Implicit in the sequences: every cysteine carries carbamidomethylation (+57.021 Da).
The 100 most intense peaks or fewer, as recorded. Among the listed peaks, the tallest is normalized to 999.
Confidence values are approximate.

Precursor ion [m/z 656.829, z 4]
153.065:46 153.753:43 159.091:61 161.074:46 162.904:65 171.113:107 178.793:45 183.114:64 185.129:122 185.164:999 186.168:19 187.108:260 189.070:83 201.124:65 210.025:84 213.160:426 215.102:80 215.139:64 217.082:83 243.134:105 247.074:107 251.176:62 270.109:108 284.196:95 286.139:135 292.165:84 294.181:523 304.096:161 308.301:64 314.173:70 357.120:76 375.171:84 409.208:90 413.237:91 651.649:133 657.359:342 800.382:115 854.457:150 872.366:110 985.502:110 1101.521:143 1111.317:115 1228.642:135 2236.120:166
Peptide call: IVIGMDVAASEFYKDGKYDLDFK
Probability: 0.90
Mods: none; Formula: C121H182N26O37S; Theoretical neutral mass: 2623.2880 Da; Matched intensity: 56%; Bonds covered: 5 of 22; Precursor neutral mass: 2623.287 Da; Order taken from the database: I1-V2, I3-D15, G16-K17, Y18-L20, F22-K23
Interpreted peaks: int(GM-CO) at 161.074; int(IG) at 171.113; a2 at 185.164; a2 13C at 186.168; int(DV-CO) at 187.108; int(GM) at 189.070; b2 at 213.160; int(DV) at 215.102; int(SE) at 217.082; int(MD) at 247.074; int(DVA) at 286.139; int(YK) at 292.165; y2 at 294.181; int(GMD) at 304.096; y3 at 409.208; y6 at 800.382; y8 at 985.502

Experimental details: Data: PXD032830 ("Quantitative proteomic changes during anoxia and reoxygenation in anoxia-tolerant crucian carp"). The sample: organism: Carassius carassius. Proteins were proteolysed with trypsin. Acquisition instrument: Q Exactive.